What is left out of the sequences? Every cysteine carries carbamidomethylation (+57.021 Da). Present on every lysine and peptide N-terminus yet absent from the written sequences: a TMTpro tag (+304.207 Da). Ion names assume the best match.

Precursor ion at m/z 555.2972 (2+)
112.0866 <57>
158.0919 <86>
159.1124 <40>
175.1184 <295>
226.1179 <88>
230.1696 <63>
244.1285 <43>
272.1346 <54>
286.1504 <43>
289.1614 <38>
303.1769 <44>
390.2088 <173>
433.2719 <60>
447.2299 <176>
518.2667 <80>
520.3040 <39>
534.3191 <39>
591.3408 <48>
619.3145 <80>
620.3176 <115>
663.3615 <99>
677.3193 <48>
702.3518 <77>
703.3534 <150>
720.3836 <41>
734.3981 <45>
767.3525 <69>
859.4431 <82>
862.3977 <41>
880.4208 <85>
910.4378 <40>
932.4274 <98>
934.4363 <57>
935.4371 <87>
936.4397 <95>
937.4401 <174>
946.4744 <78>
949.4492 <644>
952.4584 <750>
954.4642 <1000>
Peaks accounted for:
immonium R-NH3	112.0866
y1-NH3+	158.0919
y1+	175.1184
y2-NH3+	272.1346
y2+	289.1614
b1+	433.2719
y4+	447.2299
b2+	534.3191
b3+	663.3615
y6+	677.3193
b4+	734.3981
Possible sequences:
1. QTEASNR (99%)
Chemical formula: C38[13C]7H77N13[15N]2O17
Precursor error: +0.1 ppm
Explained intensity: 18%
Bond coverage: 6 of 6
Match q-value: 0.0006
Organism: Mus musculus
Neutral mass: 1108.580 Da

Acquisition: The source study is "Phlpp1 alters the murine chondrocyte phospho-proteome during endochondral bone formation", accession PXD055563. The sample analysed here came from Mus musculus. Experimental condition: material: chondrocytes; extract: total protein (unenriched); fraction: 12. Enzyme: trypsin. The instrument used was Orbitrap Fusion Lumos.